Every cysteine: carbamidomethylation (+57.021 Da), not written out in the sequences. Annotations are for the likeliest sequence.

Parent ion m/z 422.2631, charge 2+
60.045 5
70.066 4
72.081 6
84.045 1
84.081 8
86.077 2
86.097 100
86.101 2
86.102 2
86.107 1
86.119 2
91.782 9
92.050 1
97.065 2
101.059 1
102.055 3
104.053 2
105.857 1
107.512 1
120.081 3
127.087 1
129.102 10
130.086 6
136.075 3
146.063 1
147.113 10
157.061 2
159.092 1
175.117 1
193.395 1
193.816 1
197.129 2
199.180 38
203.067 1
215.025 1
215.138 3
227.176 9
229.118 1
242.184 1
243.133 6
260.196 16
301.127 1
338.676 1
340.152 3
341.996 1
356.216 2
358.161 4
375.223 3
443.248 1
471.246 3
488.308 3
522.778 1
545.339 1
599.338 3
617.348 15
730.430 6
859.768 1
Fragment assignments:
- 84.05: E-H2O immonium
- 84.08: K-NH3 immonium
- 86.10: L/I immonium
- 102.06: E immonium
- 129.10: y1-H2O
- 130.09: y1-NH3
- 147.11: y1
- 199.18: a2
- 215.14: LE-CO internal
- 227.18: b2
- 229.12: ID internal
- 242.18: y2-H2O
- 243.13: LE internal
- 260.20: y2
- 340.15: EID-H2O internal
- 356.22: b3
- 358.16: EID internal
- 375.22: y3
- 471.25: LEID internal
- 488.31: y4
- 599.34: y5-H2O
- 617.35: y5
- 730.43: y6
Suggested sequence: LLEIDLK
ID confidence: 0.99
Monoisotopic mass: 842.5113 Da | Explained intensity: 79% | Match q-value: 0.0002 | Protein match: Serine/arginine-rich splicing factor 6 (Srsf6, Q3TWW8) | Position in protein: 28-34

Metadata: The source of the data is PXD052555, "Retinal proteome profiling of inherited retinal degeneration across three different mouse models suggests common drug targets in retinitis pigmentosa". The sample under study is from Mus musculus. Retinal proteomes of inherited retinal degeneration mouse models were compared with age- and sex-matched wild-type mice to find shared disease pathways and possible drug targets in retinitis pigmentosa. This set holds the rd10 cohort reared in darkness to postnatal day 28, then moved to cyclic light and sampled at postnatal day 38, with 6 rd10 and 6 wild-type retinas analysed by data-dependent acquisition. Conditions of this sample: material: retina; genotype: Pde6b rd10 homozygous; health: retinitis pigmentosa model; time: postnatal day 38; setting: dark rearing to postnatal day 28, then cyclic light rearing for 9 days; sex: male. Protein cleavage by trypsin. Fragmentation: HCD; instrument: Q Exactive.